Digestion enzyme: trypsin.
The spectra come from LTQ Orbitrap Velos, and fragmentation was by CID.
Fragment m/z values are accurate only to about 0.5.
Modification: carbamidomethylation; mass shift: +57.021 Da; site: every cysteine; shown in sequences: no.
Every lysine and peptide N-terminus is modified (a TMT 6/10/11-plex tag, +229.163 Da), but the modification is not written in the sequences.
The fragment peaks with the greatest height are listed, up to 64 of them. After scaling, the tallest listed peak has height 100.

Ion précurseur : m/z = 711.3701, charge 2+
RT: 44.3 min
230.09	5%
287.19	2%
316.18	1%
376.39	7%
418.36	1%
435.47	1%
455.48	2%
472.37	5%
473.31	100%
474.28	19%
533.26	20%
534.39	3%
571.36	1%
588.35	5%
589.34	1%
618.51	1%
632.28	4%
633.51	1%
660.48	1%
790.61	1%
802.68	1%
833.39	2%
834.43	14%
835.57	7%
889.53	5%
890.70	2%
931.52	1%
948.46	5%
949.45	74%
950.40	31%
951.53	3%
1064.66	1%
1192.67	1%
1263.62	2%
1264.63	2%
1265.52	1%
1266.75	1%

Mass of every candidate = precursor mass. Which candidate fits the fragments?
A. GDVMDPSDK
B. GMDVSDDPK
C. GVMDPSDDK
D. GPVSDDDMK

The peptide is GMDVSDDPK (B).

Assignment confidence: confident
Ions assigned: 376.39 y1, 473.31 y2, 588.35 y3, 889.53 y6, 287.19 b1, 533.26 b3, 632.28 b4, 834.43 b6, 949.45 b7, 474.28 y2 isotope, 534.39 b3 isotope, 589.34 y3 isotope, 835.57 b6 isotope, 890.70 y6 isotope, 950.40 b7 isotope